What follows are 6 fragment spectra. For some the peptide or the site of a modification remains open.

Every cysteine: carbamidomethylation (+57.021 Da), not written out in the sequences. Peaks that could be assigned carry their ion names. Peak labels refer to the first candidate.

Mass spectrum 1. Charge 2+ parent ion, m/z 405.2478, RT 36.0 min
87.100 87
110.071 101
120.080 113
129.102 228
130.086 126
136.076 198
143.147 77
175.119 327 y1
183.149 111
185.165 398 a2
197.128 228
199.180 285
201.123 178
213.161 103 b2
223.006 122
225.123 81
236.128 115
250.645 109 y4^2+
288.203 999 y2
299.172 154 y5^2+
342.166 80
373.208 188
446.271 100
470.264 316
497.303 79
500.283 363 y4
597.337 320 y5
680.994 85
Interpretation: VLPPDIR
ID confidence: low
Alternative assignments: none close

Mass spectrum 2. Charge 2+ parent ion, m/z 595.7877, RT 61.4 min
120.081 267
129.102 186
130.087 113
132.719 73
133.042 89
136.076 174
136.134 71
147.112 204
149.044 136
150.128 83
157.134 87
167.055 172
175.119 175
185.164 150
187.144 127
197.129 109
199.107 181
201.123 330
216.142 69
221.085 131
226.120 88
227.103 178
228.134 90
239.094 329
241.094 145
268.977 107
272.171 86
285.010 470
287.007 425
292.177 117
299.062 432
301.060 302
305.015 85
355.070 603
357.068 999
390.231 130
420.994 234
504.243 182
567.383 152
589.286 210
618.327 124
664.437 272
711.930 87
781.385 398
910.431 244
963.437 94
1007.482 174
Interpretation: unidentified

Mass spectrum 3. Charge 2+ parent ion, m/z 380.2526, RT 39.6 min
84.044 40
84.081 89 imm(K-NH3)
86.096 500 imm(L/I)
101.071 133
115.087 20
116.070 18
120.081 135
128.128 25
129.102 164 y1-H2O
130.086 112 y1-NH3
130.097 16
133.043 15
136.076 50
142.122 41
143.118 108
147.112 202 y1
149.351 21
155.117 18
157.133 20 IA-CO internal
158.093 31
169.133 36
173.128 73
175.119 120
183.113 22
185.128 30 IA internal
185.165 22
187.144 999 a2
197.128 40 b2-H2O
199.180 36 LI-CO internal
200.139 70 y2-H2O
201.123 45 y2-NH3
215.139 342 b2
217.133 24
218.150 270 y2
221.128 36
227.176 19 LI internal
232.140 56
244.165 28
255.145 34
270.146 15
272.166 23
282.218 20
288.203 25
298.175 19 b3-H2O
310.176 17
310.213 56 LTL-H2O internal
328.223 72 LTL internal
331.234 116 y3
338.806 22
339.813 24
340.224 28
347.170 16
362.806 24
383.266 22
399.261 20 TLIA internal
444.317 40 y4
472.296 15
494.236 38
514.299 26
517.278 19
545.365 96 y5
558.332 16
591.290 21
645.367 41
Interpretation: TLTLIAK
ID confidence: fairly high
Alternative assignments: none close
Molecular formula: C35H66N8O10; Theoretical neutral mass: 758.4902 Da; Intensity explained: 69%; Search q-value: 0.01

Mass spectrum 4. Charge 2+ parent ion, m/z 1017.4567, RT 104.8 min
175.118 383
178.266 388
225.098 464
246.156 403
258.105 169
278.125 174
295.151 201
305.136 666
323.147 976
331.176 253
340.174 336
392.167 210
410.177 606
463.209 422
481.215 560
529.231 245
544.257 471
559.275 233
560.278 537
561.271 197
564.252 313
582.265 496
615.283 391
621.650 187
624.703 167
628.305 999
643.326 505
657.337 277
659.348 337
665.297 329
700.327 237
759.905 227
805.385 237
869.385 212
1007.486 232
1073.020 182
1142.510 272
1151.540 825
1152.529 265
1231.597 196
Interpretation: no reliable match

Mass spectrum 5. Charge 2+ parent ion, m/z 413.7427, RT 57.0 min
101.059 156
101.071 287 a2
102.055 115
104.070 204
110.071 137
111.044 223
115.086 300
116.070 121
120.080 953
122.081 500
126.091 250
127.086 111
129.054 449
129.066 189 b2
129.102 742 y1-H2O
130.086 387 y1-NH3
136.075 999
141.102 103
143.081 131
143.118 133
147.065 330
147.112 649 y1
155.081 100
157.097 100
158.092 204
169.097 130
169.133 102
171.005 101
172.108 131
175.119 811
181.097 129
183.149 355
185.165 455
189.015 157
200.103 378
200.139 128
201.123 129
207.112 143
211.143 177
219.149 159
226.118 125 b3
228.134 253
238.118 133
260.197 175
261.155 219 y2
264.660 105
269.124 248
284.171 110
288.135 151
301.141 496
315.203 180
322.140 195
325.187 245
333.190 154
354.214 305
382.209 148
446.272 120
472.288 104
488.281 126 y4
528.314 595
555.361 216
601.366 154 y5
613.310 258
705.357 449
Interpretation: GAPLNINK
ID confidence: low
Alternative assignments: none close

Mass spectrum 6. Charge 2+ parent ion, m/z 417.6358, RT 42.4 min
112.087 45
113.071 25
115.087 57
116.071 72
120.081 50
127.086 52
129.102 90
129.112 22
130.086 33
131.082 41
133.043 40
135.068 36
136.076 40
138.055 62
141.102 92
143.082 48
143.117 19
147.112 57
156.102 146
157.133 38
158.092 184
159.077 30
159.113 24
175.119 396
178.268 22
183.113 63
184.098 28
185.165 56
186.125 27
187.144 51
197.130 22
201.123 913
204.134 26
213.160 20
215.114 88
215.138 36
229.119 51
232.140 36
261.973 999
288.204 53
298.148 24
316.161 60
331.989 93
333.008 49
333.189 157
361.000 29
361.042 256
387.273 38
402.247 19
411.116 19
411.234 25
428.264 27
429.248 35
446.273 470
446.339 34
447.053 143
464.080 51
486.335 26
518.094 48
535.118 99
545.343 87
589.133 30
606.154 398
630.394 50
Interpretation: no confident match

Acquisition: Organism(s): Homo sapiens. The study asks how the spirocyclic dimer SpiD3 kills chronic lymphocytic leukemia cells. For this dataset, a CLL cell line was incubated with an alkyne-tagged analog of the compound, and lysates were click-labelled with biotin azide. Bound proteins were enriched on streptavidin and identified by LC-MS/MS to map covalent protein targets. The sample: strain: OSU-CLL; material: cells; treatment: alkyne-tagged analog 19; time: 2 h; extract: click-chemistry biotin azide streptavidin pull-down, tryptic digest. Digestion enzyme: trypsin. Acquired on Orbitrap Fusion Lumos with HCD.